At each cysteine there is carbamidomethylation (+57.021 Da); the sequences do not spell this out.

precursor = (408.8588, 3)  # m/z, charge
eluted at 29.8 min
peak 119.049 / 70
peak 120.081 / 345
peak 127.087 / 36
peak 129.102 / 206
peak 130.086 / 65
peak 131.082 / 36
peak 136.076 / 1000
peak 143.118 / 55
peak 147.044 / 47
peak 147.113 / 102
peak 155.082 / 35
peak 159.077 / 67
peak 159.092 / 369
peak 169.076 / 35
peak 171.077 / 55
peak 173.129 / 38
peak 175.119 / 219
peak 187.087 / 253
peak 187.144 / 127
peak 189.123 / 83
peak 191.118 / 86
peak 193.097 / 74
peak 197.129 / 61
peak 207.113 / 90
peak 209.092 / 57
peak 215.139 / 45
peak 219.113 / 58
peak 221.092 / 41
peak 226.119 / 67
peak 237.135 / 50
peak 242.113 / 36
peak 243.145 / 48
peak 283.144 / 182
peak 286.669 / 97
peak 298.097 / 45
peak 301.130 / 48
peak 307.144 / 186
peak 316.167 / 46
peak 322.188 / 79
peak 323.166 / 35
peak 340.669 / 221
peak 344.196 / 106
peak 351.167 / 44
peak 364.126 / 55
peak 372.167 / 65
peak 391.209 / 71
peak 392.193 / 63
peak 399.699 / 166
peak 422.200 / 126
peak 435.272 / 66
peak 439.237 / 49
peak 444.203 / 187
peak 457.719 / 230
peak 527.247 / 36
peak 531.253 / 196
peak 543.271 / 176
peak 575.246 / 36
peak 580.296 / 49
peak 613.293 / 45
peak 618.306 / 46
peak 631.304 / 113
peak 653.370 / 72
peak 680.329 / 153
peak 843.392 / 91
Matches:
1. YFAYHVHCK, 0.99
Mods: only the fixed ones
Mass error: -0.0 ppm
Matched intensity: 53%
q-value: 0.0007
From protein: Collagen alpha-1(VIII) chain (COL8A1, P27658)
Protein positions: 662-670
Species: Homo sapiens
Neutral mass: 1223.555 Da
Termini: one end was not made by the enzyme
Residues whose order the peaks leave open: none
Annotation:
120.081	imm(F)
129.102	y1-18
130.086	y1-17
136.076	imm(Y)
147.113	y1
191.118	FA-28 internal
219.113	FA internal
237.135	HV internal
283.144	a2
298.097	HC internal
301.130	YH internal
307.144	y2
340.669	y5^2
372.167	AYH internal
422.200	y6^2
444.203	y3
457.719	y7^2
531.253	y8^2
543.271	y4
680.329	y5
843.392	y6

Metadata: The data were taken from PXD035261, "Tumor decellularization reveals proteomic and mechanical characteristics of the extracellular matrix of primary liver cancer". Taxonomy: Homo sapiens. Peptides were produced with trypsin as the protease. How were the spectra acquired? On Orbitrap Fusion Lumos, using HCD.